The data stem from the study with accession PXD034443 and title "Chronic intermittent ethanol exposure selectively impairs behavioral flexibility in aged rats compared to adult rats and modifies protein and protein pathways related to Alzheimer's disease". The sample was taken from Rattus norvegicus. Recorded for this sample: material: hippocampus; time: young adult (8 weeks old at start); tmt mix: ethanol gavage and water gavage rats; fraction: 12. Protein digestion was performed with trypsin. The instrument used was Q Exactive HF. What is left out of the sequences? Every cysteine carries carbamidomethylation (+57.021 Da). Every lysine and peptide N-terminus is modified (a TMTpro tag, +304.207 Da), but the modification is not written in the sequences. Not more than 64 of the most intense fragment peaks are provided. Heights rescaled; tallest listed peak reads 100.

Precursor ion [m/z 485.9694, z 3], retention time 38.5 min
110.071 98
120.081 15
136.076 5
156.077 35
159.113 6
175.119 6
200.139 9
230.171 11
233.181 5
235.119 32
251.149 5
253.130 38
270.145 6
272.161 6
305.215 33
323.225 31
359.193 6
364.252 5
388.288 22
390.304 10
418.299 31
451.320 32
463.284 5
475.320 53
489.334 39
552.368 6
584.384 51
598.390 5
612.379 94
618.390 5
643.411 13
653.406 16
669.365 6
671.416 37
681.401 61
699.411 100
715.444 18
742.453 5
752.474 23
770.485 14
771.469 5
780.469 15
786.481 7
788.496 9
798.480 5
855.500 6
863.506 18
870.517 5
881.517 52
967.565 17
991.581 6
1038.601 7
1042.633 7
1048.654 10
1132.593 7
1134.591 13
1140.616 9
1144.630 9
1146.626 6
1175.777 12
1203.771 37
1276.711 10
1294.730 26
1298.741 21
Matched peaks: 156.077: y1 +H, 253.130: y2 +P, 742.453: y4 +GK, 870.517: y6 +GA, 967.565: y7 +P, 1038.601: y8 +A, 418.299: b1 +I, 489.334: b2 +A, 643.411: b4 +PG, 771.469: b6 +AG, 1203.771: b7 +K, 235.119: y2-H2O, 390.304: a1, 1175.777: a7, 618.390: int. GAGK, 715.444: int. PGAGK, 110.071: imm(H), 305.215: whole tag
Putative peptide: IAPGAGKPH
Posterior probability: 99%
Competing matches: -
Chemical formula: C54[13C]14H112N14[15N]4O16 | Theoretical neutral mass: 1454.8855 Da | Precursor mass error: +0.6 ppm | Bond coverage: 8 of 8 | Protein match: Inositol polyphosphate-5-phosphatase A (Inpp5a, D3ZZX1) | Location: 394-402 | Organism: Rattus norvegicus | Neutral mass: 1454.886 Da | Termini: one end was not made by the enzyme | Residues whose order the peaks leave open: none